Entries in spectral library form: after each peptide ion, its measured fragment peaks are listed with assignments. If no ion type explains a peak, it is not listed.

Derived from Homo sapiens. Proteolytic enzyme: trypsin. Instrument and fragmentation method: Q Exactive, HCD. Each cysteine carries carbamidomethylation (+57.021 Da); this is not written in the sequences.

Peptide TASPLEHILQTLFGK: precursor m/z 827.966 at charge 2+
m/z 110.072 intensité 24 (immonium H)
m/z 120.082 intensité 40 (immonium F)
m/z 129.103 intensité 60 (y1-H2O)
m/z 147.114 intensité 33 (y1)
m/z 173.093 intensité 29 (b2)
m/z 204.136 intensité 55 (y2)
m/z 351.204 intensité 32 (y3)
m/z 698.413 intensité 100 (y12 2+)
m/z 736.371 intensité 33 (b7)
m/z 741.930 intensité 56 (y13 2+)
m/z 806.476 intensité 33 (y7)
m/z 819.448 intensité 37 (precursor-NH3 2+)
m/z 919.565 intensité 28 (y8)
m/z 1056.634 intensité 47 (y9)
m/z 1185.676 intensité 26 (y10)
m/z 1286.706 intensité 28 (b12-H2O)
Assignment confidence: 99%

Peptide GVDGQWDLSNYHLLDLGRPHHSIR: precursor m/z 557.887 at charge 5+
m/z 110.072 intensité 15 (immonium H)
m/z 129.103 intensité 100 (a2)
m/z 136.077 intensité 11 (immonium Y)
m/z 157.098 intensité 25 (b2)
m/z 159.093 intensité 28 (immonium W)
m/z 173.058 intensité 11 (int DG)
m/z 175.120 intensité 12 (y1)
m/z 186.090 intensité 8 (int GQ)
m/z 201.126 intensité 12 (int LS)
m/z 272.128 intensité 7 (b3)
m/z 301.118 intensité 11 (int DGQ)
m/z 480.269 intensité 5 (y8 2+)
m/z 517.632 intensité 8 (y13 3+)
m/z 517.965 intensité 10 (y13 3+ M+1)
m/z 536.813 intensité 23 (y9 2+)
m/z 594.330 intensité 17 (y10 2+)
m/z 610.001 intensité 7 (y15 3+)
m/z 610.335 intensité 13 (y15 3+ M+1)
m/z 639.012 intensité 27 (y16 3+)
m/z 639.348 intensité 38 (y16 3+ M+1)
m/z 650.866 intensité 22 (y11 2+)
m/z 676.707 intensité 23 (y17 3+)
m/z 707.409 intensité 20 (y12 2+)
m/z 707.909 intensité 22 (y12 2+ M+1)
m/z 775.944 intensité 19 (y13 2+)
m/z 776.446 intensité 24 (y13 2+ M+1)
m/z 777.083 intensité 12 (y19 3+)
m/z 857.477 intensité 18 (y14 2+)
m/z 958.012 intensité 17 (y16 2+)
Assignment confidence: 99%